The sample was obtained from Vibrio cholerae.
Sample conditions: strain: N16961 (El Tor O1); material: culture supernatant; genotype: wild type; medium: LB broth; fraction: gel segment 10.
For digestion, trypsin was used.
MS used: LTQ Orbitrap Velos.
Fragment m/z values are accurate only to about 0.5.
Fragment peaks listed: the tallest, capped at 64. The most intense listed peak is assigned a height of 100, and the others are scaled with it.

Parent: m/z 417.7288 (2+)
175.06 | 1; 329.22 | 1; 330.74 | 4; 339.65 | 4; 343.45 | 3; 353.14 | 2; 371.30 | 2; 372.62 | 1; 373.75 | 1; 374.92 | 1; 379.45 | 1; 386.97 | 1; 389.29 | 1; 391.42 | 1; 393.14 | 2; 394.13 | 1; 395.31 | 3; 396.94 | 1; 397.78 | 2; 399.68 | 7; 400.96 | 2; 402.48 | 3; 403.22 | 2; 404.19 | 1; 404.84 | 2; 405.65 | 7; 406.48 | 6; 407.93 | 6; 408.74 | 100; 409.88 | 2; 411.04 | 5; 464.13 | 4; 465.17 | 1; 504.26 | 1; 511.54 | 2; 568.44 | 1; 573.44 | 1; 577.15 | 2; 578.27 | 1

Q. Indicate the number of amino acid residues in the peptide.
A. 8 residues long.

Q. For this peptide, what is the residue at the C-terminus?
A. That is arginine (R).

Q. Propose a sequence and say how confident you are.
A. VGTIAM[+15.9949]AR
ID confidence: 0.98

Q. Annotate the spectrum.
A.
| m/z | ion |
|---|---|
| 408.74 | precursor-H2O++ |
| 464.13 | y4 |
| 339.65 | y6++ |
| 371.30 | b4 |
| 353.14 | b4-H2O |
| 465.17 | y4 isotope |

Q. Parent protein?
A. Peptidyl-prolyl cis-trans isomerase (BC353_03300, A0A085Q619), residues 80 to 87.

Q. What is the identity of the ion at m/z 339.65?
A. mz=339.65; ion=y6++; description=the last 6 residues (TIAMAR), charge 2+

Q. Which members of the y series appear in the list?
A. y4 and y6.

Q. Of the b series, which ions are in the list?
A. b4.